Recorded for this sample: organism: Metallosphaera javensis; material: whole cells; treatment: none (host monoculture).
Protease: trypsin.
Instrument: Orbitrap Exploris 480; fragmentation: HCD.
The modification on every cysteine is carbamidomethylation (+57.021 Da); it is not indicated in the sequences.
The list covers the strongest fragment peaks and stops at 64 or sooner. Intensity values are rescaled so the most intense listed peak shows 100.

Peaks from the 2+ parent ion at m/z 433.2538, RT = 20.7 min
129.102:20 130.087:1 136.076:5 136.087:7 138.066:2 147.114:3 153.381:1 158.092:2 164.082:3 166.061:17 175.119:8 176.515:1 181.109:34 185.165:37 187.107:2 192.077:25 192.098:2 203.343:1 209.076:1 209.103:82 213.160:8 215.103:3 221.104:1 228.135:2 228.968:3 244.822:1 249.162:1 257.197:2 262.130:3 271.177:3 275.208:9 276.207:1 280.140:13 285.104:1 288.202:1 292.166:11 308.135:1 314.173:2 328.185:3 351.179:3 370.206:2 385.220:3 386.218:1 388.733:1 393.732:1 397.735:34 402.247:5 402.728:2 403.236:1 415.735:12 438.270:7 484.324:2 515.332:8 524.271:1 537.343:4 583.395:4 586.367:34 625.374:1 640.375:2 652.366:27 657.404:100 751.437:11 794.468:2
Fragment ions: 158.092 y1-NH3 | 175.119 y1 | 181.109 a2 | 209.103 b2 | 228.135 internal-LN | 262.130 b3-H2O | 271.177 y2-NH3 | 280.140 b3 | 288.202 y2 | 351.179 b4 | 370.206 internal-AALN | 385.220 y3-NH3 | 397.735 y7++ | 402.247 y3 | 515.332 y4 | 586.367 y5 | 640.375 y6-NH3 | 657.404 y6 | 794.468 y7
Top candidate: AHAALNLR
Est. probability: 0.99
Mods: none | Monoisotopic mass: 864.4930 Da | Precursor error: +0.1 ppm | Bonds covered: 7 of 7 | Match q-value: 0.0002 | Residues whose order the peaks leave open: none